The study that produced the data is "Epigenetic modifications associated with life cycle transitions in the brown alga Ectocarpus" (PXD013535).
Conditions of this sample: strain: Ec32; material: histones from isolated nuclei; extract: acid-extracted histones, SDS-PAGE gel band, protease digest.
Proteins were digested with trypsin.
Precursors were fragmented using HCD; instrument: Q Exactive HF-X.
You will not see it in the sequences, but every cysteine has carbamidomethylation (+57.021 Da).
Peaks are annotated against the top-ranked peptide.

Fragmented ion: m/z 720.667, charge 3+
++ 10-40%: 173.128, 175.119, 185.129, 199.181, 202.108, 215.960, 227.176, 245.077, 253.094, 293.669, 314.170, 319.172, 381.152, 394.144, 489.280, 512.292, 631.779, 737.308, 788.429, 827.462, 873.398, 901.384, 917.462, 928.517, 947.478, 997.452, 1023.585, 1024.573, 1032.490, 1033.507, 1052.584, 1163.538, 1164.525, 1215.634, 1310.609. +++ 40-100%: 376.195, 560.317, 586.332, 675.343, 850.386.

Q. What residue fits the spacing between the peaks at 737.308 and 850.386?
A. The residue matching the gap of 113.078 is leucine or isoleucine (L/I), residue mass 113.084.

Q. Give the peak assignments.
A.
675.343  y7
376.195  y4
850.386  b7
560.317  y6
1032.490  y10
381.152  b3
489.280  y5
737.308  b6
788.429  y8
997.452  b8
175.119  y1
1163.538  y11
245.077  int(DE)
1310.609  y12
917.462  y9
253.094  b2
185.129  int(AI)
394.144  int(FMD)
319.172  y3

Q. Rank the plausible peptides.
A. DHQPCVIFMDEIDAIGGSR (0.99)

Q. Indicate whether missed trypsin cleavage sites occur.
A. No site was missed.

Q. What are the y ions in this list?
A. y1, y3, y4, y5, y6, y7, y8, y9, y10, y11 and y12.

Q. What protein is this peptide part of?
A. AAA+ ATPase domain-containing protein (Esi_0098_0041, D7G9F8), residues 229 to 247.